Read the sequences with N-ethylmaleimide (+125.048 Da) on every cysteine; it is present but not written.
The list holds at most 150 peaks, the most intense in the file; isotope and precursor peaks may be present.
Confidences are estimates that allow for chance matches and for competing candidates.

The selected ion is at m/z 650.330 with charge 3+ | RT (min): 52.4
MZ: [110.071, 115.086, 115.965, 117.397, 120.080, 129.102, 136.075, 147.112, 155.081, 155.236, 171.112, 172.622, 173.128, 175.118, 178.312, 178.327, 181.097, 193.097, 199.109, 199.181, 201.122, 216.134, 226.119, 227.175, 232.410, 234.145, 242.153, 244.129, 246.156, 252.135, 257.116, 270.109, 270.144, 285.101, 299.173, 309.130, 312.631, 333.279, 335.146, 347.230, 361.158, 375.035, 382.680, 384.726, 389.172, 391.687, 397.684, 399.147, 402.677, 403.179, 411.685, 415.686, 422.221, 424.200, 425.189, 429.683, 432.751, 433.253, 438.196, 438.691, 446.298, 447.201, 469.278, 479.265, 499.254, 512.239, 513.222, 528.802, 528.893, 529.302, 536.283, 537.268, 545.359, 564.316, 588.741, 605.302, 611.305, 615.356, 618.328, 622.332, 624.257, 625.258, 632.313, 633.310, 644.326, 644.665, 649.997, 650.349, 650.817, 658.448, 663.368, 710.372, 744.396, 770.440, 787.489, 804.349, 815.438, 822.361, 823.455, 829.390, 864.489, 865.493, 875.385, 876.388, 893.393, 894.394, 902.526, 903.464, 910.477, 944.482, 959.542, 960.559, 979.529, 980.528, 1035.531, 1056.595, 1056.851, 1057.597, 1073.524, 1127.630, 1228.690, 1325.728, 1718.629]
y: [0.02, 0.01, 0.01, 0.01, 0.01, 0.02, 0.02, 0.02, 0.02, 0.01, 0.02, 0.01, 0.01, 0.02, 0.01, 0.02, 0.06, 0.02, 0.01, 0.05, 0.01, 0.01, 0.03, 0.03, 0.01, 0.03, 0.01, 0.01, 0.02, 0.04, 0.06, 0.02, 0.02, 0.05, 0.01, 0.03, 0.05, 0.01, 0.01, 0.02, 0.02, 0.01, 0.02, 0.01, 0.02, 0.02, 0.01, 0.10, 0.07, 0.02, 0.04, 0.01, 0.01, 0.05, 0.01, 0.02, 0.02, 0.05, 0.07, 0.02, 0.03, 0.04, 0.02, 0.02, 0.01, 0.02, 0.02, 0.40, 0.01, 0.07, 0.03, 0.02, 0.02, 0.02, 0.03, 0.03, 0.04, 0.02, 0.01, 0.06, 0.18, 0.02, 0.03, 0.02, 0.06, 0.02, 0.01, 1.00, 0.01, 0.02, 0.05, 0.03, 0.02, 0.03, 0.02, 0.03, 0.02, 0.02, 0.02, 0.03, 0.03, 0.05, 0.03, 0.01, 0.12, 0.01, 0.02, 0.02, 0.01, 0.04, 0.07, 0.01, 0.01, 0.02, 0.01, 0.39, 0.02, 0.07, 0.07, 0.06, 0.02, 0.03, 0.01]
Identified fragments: y1 +K at 147.112; y2 +S at 234.145; y3 +L at 347.230; y4 +V at 446.298; y5 +V at 545.359; y6 +L at 658.448; y7 +E at 787.489; y8 +D at 902.526; y9 +G at 959.542; y10 +P at 1056.595; y10++ at 528.802; y11 +A at 1127.630; y11++ at 564.316; y12 +T at 1228.690; y13 +P at 1325.728; y13++ at 663.368; b2 +M(ox)H at 285.101; b3 +N at 399.147; b5 +PQ at 624.257; b5++ at 312.631; b6++ +P at 361.158; b7 +T at 822.361; b7++ at 411.685; b8 +A at 893.393; b8++ at 447.201; y1-H2O at 129.102; y2-H2O at 216.134; b3-CH4SO at 335.146; b7-H2O at 804.349; b7-H2O++ at 402.677; b8-CH4SO at 829.390; b8-H2O at 875.385; b8-H2O++ at 438.196; b8-NH3++ at 438.691; precursor-H2O+++ at 644.326; internal PG at 155.081; internal PT-CO at 171.112; internal LS-CO at 173.128; internal PT-H2O at 181.097; internal PT at 199.109; internal LS at 201.122; internal PQ at 226.119; internal PTA-H2O at 252.135; internal PGD at 270.109; internal PTA at 270.144; internal PGDEL at 512.239; internal PGDELV at 611.305; imm(H) at 110.071; b7-H2O++ 13C at 403.179; y10++ 13C at 529.302; b5 13C at 625.258; precursor-H2O+++ 13C at 644.665; b8-H2O 13C at 876.388; b8 13C at 894.394; y10 13C at 1057.597
Peptide matches:
1. M(ox)HNPQPTAPGDELVVLSK, 70%
2. MH(ox)NPQPTAPGDELVVLSK, 30%
Too few site-determining ions to place the modification firmly.
Protein match: ATP-NAD kinase-like domain-containing protein (FGENESH: predicted gene_12.289, A0A0K3CMT6)
Location: 23-40
Precursor neutral mass: 1947.968 Da

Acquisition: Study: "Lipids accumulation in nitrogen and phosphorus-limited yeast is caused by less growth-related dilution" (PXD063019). Organisms in this study: Yarrowia lipolytica and Rhodotorula toruloides. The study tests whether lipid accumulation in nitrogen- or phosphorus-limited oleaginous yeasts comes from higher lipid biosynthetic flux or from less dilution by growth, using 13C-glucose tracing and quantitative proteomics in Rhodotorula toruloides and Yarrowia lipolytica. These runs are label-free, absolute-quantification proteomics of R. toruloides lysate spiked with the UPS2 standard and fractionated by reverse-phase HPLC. Conditions of this sample: strain: IFO0880; material: cells; method: label-free data-dependent acquisition, Orbitrap Fusion Lumos. Digestion was done with trypsin. These are HCD spectra.